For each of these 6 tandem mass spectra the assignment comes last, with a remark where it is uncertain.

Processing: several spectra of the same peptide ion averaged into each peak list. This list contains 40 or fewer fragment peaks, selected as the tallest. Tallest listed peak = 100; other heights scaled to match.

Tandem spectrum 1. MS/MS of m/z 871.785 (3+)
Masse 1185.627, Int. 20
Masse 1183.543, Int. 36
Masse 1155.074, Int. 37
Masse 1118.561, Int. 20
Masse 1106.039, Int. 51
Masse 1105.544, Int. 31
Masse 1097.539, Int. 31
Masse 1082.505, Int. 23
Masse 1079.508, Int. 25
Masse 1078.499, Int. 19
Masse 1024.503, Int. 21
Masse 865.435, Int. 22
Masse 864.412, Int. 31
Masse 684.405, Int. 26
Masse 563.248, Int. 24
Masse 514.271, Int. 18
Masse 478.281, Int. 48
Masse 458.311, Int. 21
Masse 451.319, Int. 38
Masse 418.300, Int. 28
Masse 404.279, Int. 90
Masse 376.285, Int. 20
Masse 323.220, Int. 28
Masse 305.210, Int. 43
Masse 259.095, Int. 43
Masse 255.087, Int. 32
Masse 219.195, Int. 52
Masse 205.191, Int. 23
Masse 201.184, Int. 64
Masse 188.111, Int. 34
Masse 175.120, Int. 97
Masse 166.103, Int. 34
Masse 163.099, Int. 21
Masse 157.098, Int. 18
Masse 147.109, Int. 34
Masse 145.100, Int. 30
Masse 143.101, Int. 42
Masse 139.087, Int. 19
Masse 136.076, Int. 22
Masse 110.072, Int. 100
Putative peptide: (+304.21)-VYGEN(+0.98)AC(+57.02)QALFQSRPEAIVR (confidence 60%)
Peaks accounted for:
Masse 1185.627, Int. 20 "y(10)-NH3"
Masse 1183.543, Int. 36 "unknown"
Masse 1155.074, Int. 37 "unknown"
Masse 1118.561, Int. 20 "unknown"
Masse 1106.039, Int. 51 "y(19)²⁺ 13C"
Masse 1105.544, Int. 31 "y(19)²⁺"
Masse 1097.539, Int. 31 "unknown"
Masse 1082.505, Int. 23 "unknown"
Masse 1079.508, Int. 25 "unknown"
Masse 1078.499, Int. 19 "unknown"
Masse 1024.503, Int. 21 "unknown"
Masse 865.435, Int. 22 "unknown"
Masse 864.412, Int. 31 "unknown"
Masse 684.405, Int. 26 "y(6)"
Masse 563.248, Int. 24 "unknown"
Masse 514.271, Int. 18 "unknown"
Masse 478.281, Int. 48 "unknown"
Masse 458.311, Int. 21 "y(4)"
Masse 451.319, Int. 38 "unknown"
Masse 418.300, Int. 28 "unknown"
Masse 404.279, Int. 90 "b(1)"
Masse 376.285, Int. 20 "a(1)"
Masse 323.220, Int. 28 "unknown"
Masse 305.210, Int. 43 "cleaved tag"
Masse 259.095, Int. 43 "unknown"
Masse 255.087, Int. 32 "unknown"
Masse 219.195, Int. 52 "unknown"
Masse 205.191, Int. 23 "unknown"
Masse 201.184, Int. 64 "unknown"
Masse 188.111, Int. 34 "unknown"
Masse 175.120, Int. 97 "y(1)"
Masse 166.103, Int. 34 "unknown"
Masse 163.099, Int. 21 "unknown"
Masse 157.098, Int. 18 "unknown"
Masse 147.109, Int. 34 "unknown"
Masse 145.100, Int. 30 "unknown"
Masse 143.101, Int. 42 "unknown"
Masse 139.087, Int. 19 "unknown"
Masse 136.076, Int. 22 "immonium Y"
Masse 110.072, Int. 100 "unknown"

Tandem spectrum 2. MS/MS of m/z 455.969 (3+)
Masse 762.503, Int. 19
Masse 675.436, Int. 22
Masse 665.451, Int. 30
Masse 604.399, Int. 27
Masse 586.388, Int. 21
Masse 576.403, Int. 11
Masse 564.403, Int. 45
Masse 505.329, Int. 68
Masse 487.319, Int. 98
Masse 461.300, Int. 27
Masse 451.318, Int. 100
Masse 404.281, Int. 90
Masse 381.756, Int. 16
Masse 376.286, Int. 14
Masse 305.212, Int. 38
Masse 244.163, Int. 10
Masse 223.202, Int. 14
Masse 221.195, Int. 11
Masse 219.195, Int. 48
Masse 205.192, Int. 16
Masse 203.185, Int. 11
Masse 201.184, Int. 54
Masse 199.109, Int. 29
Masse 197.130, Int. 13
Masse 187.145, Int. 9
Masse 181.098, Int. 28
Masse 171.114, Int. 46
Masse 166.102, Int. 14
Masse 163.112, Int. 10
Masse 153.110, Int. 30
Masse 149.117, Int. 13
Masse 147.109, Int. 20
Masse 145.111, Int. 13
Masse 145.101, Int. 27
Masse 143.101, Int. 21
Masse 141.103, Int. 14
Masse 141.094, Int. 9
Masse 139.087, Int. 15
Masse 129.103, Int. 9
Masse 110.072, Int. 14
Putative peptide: (+304.21)-VTVPTLK(+304.21) (confidence 99%)
Bonds covered: 6 of 6
Peaks accounted for:
Masse 762.503, Int. 19 "y(4)"
Masse 675.436, Int. 22 "unknown"
Masse 665.451, Int. 30 "y(3)"
Masse 604.399, Int. 27 "b(3)"
Masse 586.388, Int. 21 "b(3)-H2O"
Masse 576.403, Int. 11 "a(3)"
Masse 564.403, Int. 45 "y(2)"
Masse 505.329, Int. 68 "b(2)"
Masse 487.319, Int. 98 "b(2)-H2O"
Masse 461.300, Int. 27 "unknown"
Masse 451.318, Int. 100 "y(1)"
Masse 404.281, Int. 90 "b(1)"
Masse 381.756, Int. 16 "y(4)²⁺"
Masse 376.286, Int. 14 "a(1)"
Masse 305.212, Int. 38 "cleaved tag"
Masse 244.163, Int. 10 "unknown"
Masse 223.202, Int. 14 "unknown"
Masse 221.195, Int. 11 "unknown"
Masse 219.195, Int. 48 "unknown"
Masse 205.192, Int. 16 "unknown"
Masse 203.185, Int. 11 "unknown"
Masse 201.184, Int. 54 "unknown"
Masse 199.109, Int. 29 "int. PT"
Masse 197.130, Int. 13 "int. VP"
Masse 187.145, Int. 9 "unknown"
Masse 181.098, Int. 28 "int. PT-H2O"
Masse 171.114, Int. 46 "int. PT-CO"
Masse 166.102, Int. 14 "unknown"
Masse 163.112, Int. 10 "unknown"
Masse 153.110, Int. 30 "unknown"
Masse 149.117, Int. 13 "unknown"
Masse 147.109, Int. 20 "unknown"
Masse 145.111, Int. 13 "unknown"
Masse 145.101, Int. 27 "unknown"
Masse 143.101, Int. 21 "unknown"
Masse 141.103, Int. 14 "unknown"
Masse 141.094, Int. 9 "unknown"
Masse 139.087, Int. 15 "unknown"
Masse 129.103, Int. 9 "unknown"
Masse 110.072, Int. 14 "unknown"

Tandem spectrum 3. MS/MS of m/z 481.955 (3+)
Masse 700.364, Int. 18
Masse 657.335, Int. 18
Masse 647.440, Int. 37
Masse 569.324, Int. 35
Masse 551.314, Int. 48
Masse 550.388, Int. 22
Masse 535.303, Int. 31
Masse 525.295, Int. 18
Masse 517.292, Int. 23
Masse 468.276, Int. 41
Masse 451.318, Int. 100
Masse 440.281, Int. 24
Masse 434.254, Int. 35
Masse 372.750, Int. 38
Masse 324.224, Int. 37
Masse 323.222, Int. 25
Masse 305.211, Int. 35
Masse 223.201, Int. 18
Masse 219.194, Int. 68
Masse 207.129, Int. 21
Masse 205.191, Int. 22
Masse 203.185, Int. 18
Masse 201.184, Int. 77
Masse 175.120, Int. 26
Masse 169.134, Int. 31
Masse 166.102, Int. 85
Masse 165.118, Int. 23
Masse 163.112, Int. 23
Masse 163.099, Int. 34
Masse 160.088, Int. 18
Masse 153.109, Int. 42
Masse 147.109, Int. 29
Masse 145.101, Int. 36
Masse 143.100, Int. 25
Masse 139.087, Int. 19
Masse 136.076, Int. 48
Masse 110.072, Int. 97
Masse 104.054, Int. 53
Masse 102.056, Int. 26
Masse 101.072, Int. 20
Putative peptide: (+304.21)-YTMPPVK(+304.21) (confidence 99%)
Bonds covered: 6 of 6
Peaks accounted for:
Masse 700.364, Int. 18 "b(3)"
Masse 657.335, Int. 18 "unknown"
Masse 647.440, Int. 37 "y(3)"
Masse 569.324, Int. 35 "b(2)"
Masse 551.314, Int. 48 "b(2)-H2O"
Masse 550.388, Int. 22 "y(2)"
Masse 535.303, Int. 31 "unknown"
Masse 525.295, Int. 18 "unknown"
Masse 517.292, Int. 23 "unknown"
Masse 468.276, Int. 41 "b(1)"
Masse 451.318, Int. 100 "y(1)"
Masse 440.281, Int. 24 "a(1)"
Masse 434.254, Int. 35 "unknown"
Masse 372.750, Int. 38 "y(4)²⁺"
Masse 324.224, Int. 37 "y(3)²⁺"
Masse 323.222, Int. 25 "unknown"
Masse 305.211, Int. 35 "cleaved tag"
Masse 223.201, Int. 18 "unknown"
Masse 219.194, Int. 68 "unknown"
Masse 207.129, Int. 21 "unknown"
Masse 205.191, Int. 22 "unknown"
Masse 203.185, Int. 18 "unknown"
Masse 201.184, Int. 77 "unknown"
Masse 175.120, Int. 26 "unknown"
Masse 169.134, Int. 31 "unknown"
Masse 166.102, Int. 85 "unknown"
Masse 165.118, Int. 23 "unknown"
Masse 163.112, Int. 23 "unknown"
Masse 163.099, Int. 34 "unknown"
Masse 160.088, Int. 18 "unknown"
Masse 153.109, Int. 42 "unknown"
Masse 147.109, Int. 29 "unknown"
Masse 145.101, Int. 36 "unknown"
Masse 143.100, Int. 25 "unknown"
Masse 139.087, Int. 19 "unknown"
Masse 136.076, Int. 48 "immonium Y"
Masse 110.072, Int. 97 "unknown"
Masse 104.054, Int. 53 "immonium M"
Masse 102.056, Int. 26 "unknown"
Masse 101.072, Int. 20 "unknown"

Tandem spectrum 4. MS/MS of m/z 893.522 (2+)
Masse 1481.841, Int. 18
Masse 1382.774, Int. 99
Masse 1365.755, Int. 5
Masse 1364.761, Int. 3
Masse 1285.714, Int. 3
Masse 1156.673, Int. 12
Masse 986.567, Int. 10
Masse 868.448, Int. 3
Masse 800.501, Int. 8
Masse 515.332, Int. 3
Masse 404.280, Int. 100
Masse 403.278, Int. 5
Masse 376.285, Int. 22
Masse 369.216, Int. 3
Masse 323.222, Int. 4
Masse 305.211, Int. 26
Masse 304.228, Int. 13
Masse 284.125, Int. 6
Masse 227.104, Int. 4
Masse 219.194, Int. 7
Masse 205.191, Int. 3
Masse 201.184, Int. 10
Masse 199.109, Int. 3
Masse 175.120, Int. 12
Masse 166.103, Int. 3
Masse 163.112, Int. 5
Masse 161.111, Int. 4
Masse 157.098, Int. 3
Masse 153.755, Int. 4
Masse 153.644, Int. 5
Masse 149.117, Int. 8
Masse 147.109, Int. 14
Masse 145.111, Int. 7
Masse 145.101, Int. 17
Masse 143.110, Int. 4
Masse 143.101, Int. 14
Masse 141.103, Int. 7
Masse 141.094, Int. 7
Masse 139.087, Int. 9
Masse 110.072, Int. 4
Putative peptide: (+304.21)-VPEGIGETAIVQIR (confidence 99%)
Bonds covered: 6 of 13
Peaks accounted for:
Masse 1481.841, Int. 18 "b(12)-NH3"
Masse 1382.774, Int. 99 "y(13)"
Masse 1365.755, Int. 5 "y(13)-NH3"
Masse 1364.761, Int. 3 "y(13)-H2O"
Masse 1285.714, Int. 3 "y(12)"
Masse 1156.673, Int. 12 "y(11)"
Masse 986.567, Int. 10 "b(7)"
Masse 868.448, Int. 3 "unknown"
Masse 800.501, Int. 8 "unknown"
Masse 515.332, Int. 3 "y(4)"
Masse 404.280, Int. 100 "b(1)"
Masse 403.278, Int. 5 "unknown"
Masse 376.285, Int. 22 "a(1)"
Masse 369.216, Int. 3 "unknown"
Masse 323.222, Int. 4 "unknown"
Masse 305.211, Int. 26 "cleaved tag"
Masse 304.228, Int. 13 "unknown"
Masse 284.125, Int. 6 "int. PEG"
Masse 227.104, Int. 4 "int. PE"
Masse 219.194, Int. 7 "unknown"
Masse 205.191, Int. 3 "unknown"
Masse 201.184, Int. 10 "unknown"
Masse 199.109, Int. 3 "int. PE-CO"
Masse 175.120, Int. 12 "y(1)"
Masse 166.103, Int. 3 "unknown"
Masse 163.112, Int. 5 "unknown"
Masse 161.111, Int. 4 "unknown"
Masse 157.098, Int. 3 "unknown"
Masse 153.755, Int. 4 "unknown"
Masse 153.644, Int. 5 "unknown"
Masse 149.117, Int. 8 "unknown"
Masse 147.109, Int. 14 "unknown"
Masse 145.111, Int. 7 "unknown"
Masse 145.101, Int. 17 "unknown"
Masse 143.110, Int. 4 "unknown"
Masse 143.101, Int. 14 "unknown"
Masse 141.103, Int. 7 "unknown"
Masse 141.094, Int. 7 "unknown"
Masse 139.087, Int. 9 "unknown"
Masse 110.072, Int. 4 "unknown"

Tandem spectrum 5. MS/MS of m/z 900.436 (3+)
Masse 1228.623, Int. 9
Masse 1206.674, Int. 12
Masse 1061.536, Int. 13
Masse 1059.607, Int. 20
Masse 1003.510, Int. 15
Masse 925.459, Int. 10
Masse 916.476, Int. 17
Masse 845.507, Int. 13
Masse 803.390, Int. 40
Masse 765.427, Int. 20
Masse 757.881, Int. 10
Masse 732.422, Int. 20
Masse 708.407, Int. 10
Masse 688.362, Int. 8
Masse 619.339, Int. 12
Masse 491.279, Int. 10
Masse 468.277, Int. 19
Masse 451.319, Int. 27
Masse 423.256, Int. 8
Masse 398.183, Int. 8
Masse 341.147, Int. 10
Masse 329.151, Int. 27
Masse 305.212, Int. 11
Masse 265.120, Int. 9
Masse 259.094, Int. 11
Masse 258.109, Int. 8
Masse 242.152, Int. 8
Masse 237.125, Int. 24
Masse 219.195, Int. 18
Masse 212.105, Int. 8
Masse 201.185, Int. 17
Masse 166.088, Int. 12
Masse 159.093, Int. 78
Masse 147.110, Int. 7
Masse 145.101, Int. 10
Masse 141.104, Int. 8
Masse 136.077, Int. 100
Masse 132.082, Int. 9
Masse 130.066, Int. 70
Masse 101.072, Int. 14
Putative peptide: (+304.21)-YGYDISGPATNAQEAIQWTYF (confidence 90%)
Bonds covered: 8 of 20
Peaks accounted for:
Masse 1228.623, Int. 9 "b(9)"
Masse 1206.674, Int. 12 "unknown"
Masse 1061.536, Int. 13 "unknown"
Masse 1059.607, Int. 20 "unknown"
Masse 1003.510, Int. 15 "b(6)"
Masse 925.459, Int. 10 "unknown"
Masse 916.476, Int. 17 "b(5)"
Masse 845.507, Int. 13 "unknown"
Masse 803.390, Int. 40 "b(4)"
Masse 765.427, Int. 20 "unknown"
Masse 757.881, Int. 10 "unknown"
Masse 732.422, Int. 20 "unknown"
Masse 708.407, Int. 10 "unknown"
Masse 688.362, Int. 8 "b(3)"
Masse 619.339, Int. 12 "unknown"
Masse 491.279, Int. 10 "unknown"
Masse 468.277, Int. 19 "b(1)"
Masse 451.319, Int. 27 "unknown"
Masse 423.256, Int. 8 "unknown"
Masse 398.183, Int. 8 "unknown"
Masse 341.147, Int. 10 "unknown"
Masse 329.151, Int. 27 "y(2)"
Masse 305.212, Int. 11 "cleaved tag"
Masse 265.120, Int. 9 "int. TY"
Masse 259.094, Int. 11 "unknown"
Masse 258.109, Int. 8 "int. QE"
Masse 242.152, Int. 8 "int. IQ"
Masse 237.125, Int. 24 "int. TY-CO"
Masse 219.195, Int. 18 "unknown"
Masse 212.105, Int. 8 "unknown"
Masse 201.185, Int. 17 "unknown"
Masse 166.088, Int. 12 "y(1)"
Masse 159.093, Int. 78 "immonium W"
Masse 147.110, Int. 7 "unknown"
Masse 145.101, Int. 10 "unknown"
Masse 141.104, Int. 8 "unknown"
Masse 136.077, Int. 100 "immonium Y"
Masse 132.082, Int. 9 "unknown"
Masse 130.066, Int. 70 "unknown"
Masse 101.072, Int. 14 "immonium Q"

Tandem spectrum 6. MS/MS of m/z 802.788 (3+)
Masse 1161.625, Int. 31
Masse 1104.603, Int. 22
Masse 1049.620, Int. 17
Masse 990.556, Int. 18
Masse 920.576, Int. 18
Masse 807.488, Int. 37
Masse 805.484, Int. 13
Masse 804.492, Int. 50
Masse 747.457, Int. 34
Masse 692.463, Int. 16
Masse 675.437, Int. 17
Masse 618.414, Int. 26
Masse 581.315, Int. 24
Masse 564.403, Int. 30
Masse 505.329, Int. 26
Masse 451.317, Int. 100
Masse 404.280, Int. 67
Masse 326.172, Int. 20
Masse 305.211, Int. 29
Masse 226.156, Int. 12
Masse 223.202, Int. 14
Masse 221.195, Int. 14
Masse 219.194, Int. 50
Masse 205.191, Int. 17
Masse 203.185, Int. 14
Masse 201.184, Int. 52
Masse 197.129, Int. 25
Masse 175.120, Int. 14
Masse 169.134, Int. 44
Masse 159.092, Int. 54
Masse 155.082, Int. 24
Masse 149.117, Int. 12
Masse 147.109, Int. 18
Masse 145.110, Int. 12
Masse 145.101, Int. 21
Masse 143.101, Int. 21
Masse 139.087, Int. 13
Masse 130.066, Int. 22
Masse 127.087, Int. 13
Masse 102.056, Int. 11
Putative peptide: (+304.21)-VTIEGWNGPVEIDQIK(+304.21) (confidence 99%)
Bonds covered: 13 of 15
Peaks accounted for:
Masse 1161.625, Int. 31 "b(8)"
Masse 1104.603, Int. 22 "b(7)"
Masse 1049.620, Int. 17 "y(6)"
Masse 990.556, Int. 18 "b(6)"
Masse 920.576, Int. 18 "y(5)"
Masse 807.488, Int. 37 "y(4)"
Masse 805.484, Int. 13 "unknown"
Masse 804.492, Int. 50 "unknown"
Masse 747.457, Int. 34 "b(4)"
Masse 692.463, Int. 16 "y(3)"
Masse 675.437, Int. 17 "y(3)-NH3"
Masse 618.414, Int. 26 "b(3)"
Masse 581.315, Int. 24 "unknown"
Masse 564.403, Int. 30 "y(2)"
Masse 505.329, Int. 26 "b(2)"
Masse 451.317, Int. 100 "y(1)"
Masse 404.280, Int. 67 "b(1)"
Masse 326.172, Int. 20 "int. PVE"
Masse 305.211, Int. 29 "cleaved tag"
Masse 226.156, Int. 12 "unknown"
Masse 223.202, Int. 14 "unknown"
Masse 221.195, Int. 14 "unknown"
Masse 219.194, Int. 50 "unknown"
Masse 205.191, Int. 17 "unknown"
Masse 203.185, Int. 14 "unknown"
Masse 201.184, Int. 52 "unknown"
Masse 197.129, Int. 25 "int. PV"
Masse 175.120, Int. 14 "unknown"
Masse 169.134, Int. 44 "int. PV-CO"
Masse 159.092, Int. 54 "immonium W"
Masse 155.082, Int. 24 "int. GP"
Masse 149.117, Int. 12 "unknown"
Masse 147.109, Int. 18 "unknown"
Masse 145.110, Int. 12 "unknown"
Masse 145.101, Int. 21 "unknown"
Masse 143.101, Int. 21 "unknown"
Masse 139.087, Int. 13 "unknown"
Masse 130.066, Int. 22 "unknown"
Masse 127.087, Int. 13 "int. GP-CO"
Masse 102.056, Int. 11 "immonium E"

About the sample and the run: The analysed material came from Escherichia coli. Fragmentation technique: HCD.